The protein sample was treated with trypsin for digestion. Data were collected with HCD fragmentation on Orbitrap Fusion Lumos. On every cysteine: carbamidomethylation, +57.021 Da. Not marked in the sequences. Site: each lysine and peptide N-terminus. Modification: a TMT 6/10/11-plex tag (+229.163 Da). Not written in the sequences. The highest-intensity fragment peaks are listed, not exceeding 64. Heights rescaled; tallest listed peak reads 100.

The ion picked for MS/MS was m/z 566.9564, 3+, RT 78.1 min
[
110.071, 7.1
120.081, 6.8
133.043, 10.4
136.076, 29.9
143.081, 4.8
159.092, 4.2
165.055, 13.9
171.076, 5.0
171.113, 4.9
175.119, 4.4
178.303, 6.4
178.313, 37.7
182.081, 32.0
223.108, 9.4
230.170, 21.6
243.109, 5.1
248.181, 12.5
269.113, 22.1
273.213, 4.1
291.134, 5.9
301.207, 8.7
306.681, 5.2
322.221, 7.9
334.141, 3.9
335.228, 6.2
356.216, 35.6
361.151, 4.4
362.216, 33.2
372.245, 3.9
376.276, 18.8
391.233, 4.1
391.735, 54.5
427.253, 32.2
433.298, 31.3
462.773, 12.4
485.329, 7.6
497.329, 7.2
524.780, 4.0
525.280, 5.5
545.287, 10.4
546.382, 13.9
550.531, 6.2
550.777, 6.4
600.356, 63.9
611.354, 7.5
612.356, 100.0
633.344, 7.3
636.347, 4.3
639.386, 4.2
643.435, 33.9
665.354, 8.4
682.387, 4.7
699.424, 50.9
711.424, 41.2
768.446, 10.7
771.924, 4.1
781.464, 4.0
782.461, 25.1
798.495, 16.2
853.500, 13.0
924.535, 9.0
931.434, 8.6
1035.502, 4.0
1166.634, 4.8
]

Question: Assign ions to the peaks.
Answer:
y(1): 182.081
y(2): 269.113
b(1): 301.207
b(3): 497.329
b(4): 612.356
b(5): 711.424
b(6): 782.461
b(7): 853.500
b(8): 924.535
b(11): 1166.634
a(1): 273.213
internal-AGN: 243.109
immonium Y: 136.076
whole tag: 230.170

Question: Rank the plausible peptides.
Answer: APVDVAAAAGNYTSY [0.99]

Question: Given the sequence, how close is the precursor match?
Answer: Theoretical m/z 566.9561; mass error +0.6 ppm.